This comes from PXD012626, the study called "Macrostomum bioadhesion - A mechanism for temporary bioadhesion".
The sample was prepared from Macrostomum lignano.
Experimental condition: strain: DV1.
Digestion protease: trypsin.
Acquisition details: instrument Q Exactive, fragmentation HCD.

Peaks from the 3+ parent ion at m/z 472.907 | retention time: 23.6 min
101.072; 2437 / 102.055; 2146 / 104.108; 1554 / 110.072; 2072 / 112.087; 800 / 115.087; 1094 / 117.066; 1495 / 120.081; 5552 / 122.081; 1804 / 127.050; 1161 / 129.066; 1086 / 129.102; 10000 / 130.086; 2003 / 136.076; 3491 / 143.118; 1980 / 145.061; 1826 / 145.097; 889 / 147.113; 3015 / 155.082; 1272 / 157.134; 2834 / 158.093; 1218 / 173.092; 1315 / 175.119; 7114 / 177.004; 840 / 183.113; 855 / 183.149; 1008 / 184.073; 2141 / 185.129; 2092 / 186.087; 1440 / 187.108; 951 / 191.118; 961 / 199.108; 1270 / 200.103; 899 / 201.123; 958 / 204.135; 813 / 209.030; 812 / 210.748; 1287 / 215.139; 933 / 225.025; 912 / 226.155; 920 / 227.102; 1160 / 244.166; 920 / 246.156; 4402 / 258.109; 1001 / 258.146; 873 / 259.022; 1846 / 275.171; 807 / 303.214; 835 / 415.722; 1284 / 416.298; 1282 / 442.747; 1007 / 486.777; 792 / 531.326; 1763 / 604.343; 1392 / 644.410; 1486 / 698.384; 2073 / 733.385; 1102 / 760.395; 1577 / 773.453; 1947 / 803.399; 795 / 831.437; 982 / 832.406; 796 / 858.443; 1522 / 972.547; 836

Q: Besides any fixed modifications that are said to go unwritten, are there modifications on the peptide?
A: None to report.

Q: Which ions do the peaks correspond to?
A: 175.119 y1, 303.214 y2, 416.298 y3, 531.326 y4, 644.410 y5, 773.453 y6, 972.547 y8, 486.777 y8^2, 145.061 b2, 158.093 y1-NH3, 442.747 y7-NH3^2, 127.050 b2-H2O, 117.066 a2, 101.072 immonium Q, 102.055 immonium E, 112.087 immonium R-NH3

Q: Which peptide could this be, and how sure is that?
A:
1. GSDGQAQEIDIKR | 99%